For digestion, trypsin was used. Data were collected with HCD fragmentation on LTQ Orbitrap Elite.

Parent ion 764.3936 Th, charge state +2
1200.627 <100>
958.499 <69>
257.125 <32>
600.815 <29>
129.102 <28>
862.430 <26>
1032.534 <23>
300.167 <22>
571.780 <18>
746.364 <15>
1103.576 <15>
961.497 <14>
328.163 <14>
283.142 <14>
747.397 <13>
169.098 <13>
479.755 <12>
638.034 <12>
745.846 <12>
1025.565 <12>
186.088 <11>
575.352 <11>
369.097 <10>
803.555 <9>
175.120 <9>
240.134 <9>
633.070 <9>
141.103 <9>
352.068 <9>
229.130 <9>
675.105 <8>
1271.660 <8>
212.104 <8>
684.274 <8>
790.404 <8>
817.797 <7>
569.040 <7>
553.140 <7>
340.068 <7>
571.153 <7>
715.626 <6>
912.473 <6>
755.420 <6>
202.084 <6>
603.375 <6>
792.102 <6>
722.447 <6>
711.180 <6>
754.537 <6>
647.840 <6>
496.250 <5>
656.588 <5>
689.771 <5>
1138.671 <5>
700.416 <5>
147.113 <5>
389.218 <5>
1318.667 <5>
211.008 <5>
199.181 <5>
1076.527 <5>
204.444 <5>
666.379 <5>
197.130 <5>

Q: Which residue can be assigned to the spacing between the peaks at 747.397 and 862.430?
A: The gap equals 115.033 and corresponds to aspartate (D), which has a residue mass of 115.027.

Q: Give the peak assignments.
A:
175.120	y1 +R
575.352	y5
747.397	y7 +GD
862.430	y8 +D
961.497	y9 +V
1032.534	y10 +A
1103.576	y11 +A
1200.627	y12 +P
600.815	y12 2+
1271.660	y13 +A
186.088	b3 +GGA
257.125	b4 +A
328.163	b5 +A
496.250	b7 +PA
229.130	a4
300.167	a5
240.134	AAP internal

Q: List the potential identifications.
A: GGAAAPAAVDGDLSTVR
Match confidence: confident, 99%

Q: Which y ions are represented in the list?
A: y1, y5, y7, y8, y9, y10, y11, y12 and y13.